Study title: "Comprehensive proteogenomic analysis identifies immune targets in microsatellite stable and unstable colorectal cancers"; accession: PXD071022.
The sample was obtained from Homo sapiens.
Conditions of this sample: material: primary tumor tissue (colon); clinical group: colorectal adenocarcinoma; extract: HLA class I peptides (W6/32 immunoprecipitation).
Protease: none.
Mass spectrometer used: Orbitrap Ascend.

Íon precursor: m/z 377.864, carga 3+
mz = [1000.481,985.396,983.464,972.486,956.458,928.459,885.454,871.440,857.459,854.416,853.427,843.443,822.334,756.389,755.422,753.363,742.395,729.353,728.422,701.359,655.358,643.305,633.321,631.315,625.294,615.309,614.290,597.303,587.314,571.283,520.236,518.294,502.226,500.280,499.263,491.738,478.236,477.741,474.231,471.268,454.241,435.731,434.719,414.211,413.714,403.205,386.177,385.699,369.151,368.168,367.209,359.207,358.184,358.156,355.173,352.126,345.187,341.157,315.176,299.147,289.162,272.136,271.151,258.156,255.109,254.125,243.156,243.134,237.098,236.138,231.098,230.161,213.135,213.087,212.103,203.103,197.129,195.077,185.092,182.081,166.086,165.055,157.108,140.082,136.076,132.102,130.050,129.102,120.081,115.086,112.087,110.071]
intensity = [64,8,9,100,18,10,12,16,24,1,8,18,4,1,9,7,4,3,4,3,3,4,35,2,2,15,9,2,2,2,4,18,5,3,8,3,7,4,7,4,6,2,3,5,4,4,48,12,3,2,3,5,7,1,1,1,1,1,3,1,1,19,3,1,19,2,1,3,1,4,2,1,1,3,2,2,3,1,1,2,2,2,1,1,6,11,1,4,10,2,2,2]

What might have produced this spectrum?
1. DRNIDRTEL [confident, 98%]

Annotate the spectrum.
imm. R-NH3	112.09
y1	132.10
internal TE-CO	203.10
internal TE-H2O	213.09
internal RT-CO	230.16
internal TE	231.10
y2-H2O	243.13
internal RN-CO	243.16
b2-H2O	254.13
b2-NH3	255.11
internal RT	258.16
internal RN	271.15
b2	272.14
a3	358.18
b3-H2O	368.17
b3-NH3	369.15
b6^2	385.70
b3	386.18
a4	471.27
b8-H2O^2	491.74
b4	499.26
y4-H2O	500.28
internal DRTE	502.23
y4	518.29
b5	614.29
y5-H2O	615.31
y5	633.32
b6-NH3	753.36
a7	843.44
b7-H2O	853.43
b7-NH3	854.42
b7	871.44
a8	972.49
b8-NH3	983.46
b8	1000.48

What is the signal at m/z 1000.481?
Ion b8 is the peak at m/z 1000.481: the first 8 residues (DRNIDRTE), charge 1+.

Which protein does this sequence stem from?
Collagen alpha-3(VI) chain (COL6A3, P12111), residues 1575 to 1583.

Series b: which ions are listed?
b2, b3, b4, b5, b6, b7 and b8.

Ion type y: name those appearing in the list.
y1, y4 and y5.